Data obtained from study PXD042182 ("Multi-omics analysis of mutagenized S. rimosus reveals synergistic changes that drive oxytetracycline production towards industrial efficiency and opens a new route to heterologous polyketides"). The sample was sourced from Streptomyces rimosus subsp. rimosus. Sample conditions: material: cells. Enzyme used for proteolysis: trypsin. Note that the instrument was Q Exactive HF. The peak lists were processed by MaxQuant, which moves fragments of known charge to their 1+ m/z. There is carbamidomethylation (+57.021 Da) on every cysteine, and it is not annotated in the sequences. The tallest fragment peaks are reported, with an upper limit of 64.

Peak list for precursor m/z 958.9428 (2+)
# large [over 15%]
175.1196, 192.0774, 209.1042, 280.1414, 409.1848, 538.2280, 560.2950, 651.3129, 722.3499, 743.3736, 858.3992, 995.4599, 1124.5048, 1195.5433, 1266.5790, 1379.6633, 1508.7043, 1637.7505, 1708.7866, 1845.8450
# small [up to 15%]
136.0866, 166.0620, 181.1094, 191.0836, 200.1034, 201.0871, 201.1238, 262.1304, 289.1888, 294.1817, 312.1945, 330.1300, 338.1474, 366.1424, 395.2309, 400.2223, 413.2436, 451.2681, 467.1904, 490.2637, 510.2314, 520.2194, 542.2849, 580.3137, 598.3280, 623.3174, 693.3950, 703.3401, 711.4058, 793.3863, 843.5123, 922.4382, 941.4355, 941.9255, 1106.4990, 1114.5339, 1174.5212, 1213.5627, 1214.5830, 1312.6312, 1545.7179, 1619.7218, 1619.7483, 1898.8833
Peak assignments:
175.1196  y1+
451.2681  y3+
580.3137  y4+
743.3736  y5+
858.3992  y6+
995.4599  y7+
1124.5048  y8+
1195.5433  y9+
1266.5790  y10+
1379.6633  y11+
1508.7043  y12+
1637.7505  y13+
1708.7866  y14+
1845.8450  y15+
209.1042  b2+
280.1414  b3+
409.1848  b4+
538.2280  b5+
651.3129  b6+
722.3499  b7+
793.3863  b8+
922.4382  b9+
1174.5212  b11+
1106.4990  y8-H2O+
262.1304  b3-H2O+
520.2194  b5-H2O+
181.1094  a2+
510.2314  a5+
623.3174  a6+
201.0871  internal AE
330.1300  internal AEE
338.1474  internal HAE
467.1904  internal HAEE
Candidate: AHAEEIAAEHDYELYR
Certainty: 99%
Runners-up: nothing close
PTMs: none
Elemental formula: C84H121N23O29
Share of listed intensity explained: 81%
Backbone bonds with an ion: 14 of 15
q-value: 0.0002
Protein match: DUF2188 domain-containing protein (SRIMR7_11240, A0ABY3YXE0)
Organism: Streptomyces rimosus